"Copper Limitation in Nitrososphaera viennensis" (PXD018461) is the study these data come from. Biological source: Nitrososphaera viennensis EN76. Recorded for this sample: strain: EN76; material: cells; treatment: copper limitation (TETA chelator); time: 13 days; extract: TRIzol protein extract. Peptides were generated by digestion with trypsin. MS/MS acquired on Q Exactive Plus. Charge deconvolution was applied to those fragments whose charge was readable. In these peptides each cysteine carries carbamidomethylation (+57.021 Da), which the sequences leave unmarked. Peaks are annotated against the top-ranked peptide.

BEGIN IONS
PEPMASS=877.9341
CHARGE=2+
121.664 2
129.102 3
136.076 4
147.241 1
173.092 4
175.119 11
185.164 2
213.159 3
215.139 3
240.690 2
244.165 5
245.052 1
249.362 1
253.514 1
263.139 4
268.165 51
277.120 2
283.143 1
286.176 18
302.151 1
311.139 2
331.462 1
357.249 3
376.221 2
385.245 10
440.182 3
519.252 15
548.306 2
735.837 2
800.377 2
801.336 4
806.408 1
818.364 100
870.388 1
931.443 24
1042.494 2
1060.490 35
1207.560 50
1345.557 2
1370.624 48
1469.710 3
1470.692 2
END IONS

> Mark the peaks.
136.076 is Imm-Y, 173.092 is b2, 175.119 is y1, 185.164 is internal-IV-CO, 213.159 is internal-IV, 215.139 is internal-TI, 263.139 is internal-VY, 268.165 is b3-H2O, 277.120 is internal-FE, 283.143 is internal-YF-CO, 286.176 is b3, 311.139 is internal-YF, 357.249 is a4, 376.221 is internal-IVY, 385.245 is b4, 440.182 is internal-YFE, 519.252 is y4, 548.306 is b5, 801.336 is y7-NH3, 806.408 is b7-H2O, 818.364 is y7, 931.443 is y8, 1060.490 is y9, 1207.560 is y10, 1370.624 is y11

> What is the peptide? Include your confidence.
#1 ATIVYFEIPSDNTER: confident

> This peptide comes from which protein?
Glyoxalase/Bleomycin resistance-like N-terminal domain-containing protein (NVIE_015480, A0A060HRG7), residues 2 to 16.

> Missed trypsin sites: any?
Count: 0.

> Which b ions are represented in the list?
b2, b3, b4 and b5.